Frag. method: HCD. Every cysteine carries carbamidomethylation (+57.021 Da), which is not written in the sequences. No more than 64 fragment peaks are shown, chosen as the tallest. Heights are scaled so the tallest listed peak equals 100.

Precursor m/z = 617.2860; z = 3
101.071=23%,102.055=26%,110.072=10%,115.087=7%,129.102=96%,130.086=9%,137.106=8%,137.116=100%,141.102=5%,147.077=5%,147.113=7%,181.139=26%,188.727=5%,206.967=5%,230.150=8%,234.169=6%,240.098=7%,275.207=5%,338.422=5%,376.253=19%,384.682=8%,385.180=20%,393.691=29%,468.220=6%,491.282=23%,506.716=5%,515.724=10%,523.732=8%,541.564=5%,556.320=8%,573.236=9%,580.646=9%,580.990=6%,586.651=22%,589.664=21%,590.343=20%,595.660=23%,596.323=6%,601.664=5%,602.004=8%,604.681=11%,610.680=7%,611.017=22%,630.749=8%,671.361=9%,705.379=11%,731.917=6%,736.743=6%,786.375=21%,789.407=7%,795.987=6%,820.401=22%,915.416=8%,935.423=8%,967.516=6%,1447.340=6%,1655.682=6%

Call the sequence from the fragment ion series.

For the precursor at m/z 617.2860 in charge state 3+, the neutral mass is 1848.836 Da.

We read the y series from the C-terminus, starting from water plus a proton (19.018):
y1 147.113: +128.095 = K
y2 275.207: +128.094 = K
y3 376.253: +101.046 = T
y4 491.282: +115.029 = D
y5 590.343: +99.061 = V
y6 705.379: +115.036 = D
y7 820.401: +115.022 = D
y8 935.423: +115.022 = D
Subtract the last y ion from the whole peptide (MH+): 914.42 = a gap, left open

Series: b; read from: N-terminus; start: a proton (1.007):
b? 556.320: +555.313 = a gap, left open
b? 786.375: +230.055 = a mass that would fit D + D
b? 915.416: +129.041 = E

Putting the steps together: <555.313><230.055>EDDDVDTKK. This is not a full sequence.

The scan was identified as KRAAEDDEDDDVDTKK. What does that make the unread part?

KRAAE accounts for the 555.313 gap (calc. 555.313).
DD accounts for the 230.055 gap (calc. 230.054).
The peptide's calculated mass is 1848.834 Da.

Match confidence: confident, 99%
Matched peaks:
ion	m/z
immonium E	102.06
y1-H2O	129.10
y1-NH3	130.09
y1	147.11
y2	275.21
y3	376.25
b7-H2O²⁺	384.68
b7-NH3²⁺	385.18
b7²⁺	393.69
y8²⁺	468.22
y4	491.28
b9-H2O²⁺	506.72
b9²⁺	515.72
y9-H2O²⁺	523.73
b5	556.32
b10²⁺	573.24
y5	590.34
b11²⁺	630.75
y6	705.38
b7	786.38
y7	820.40
b8	915.42
y8	935.42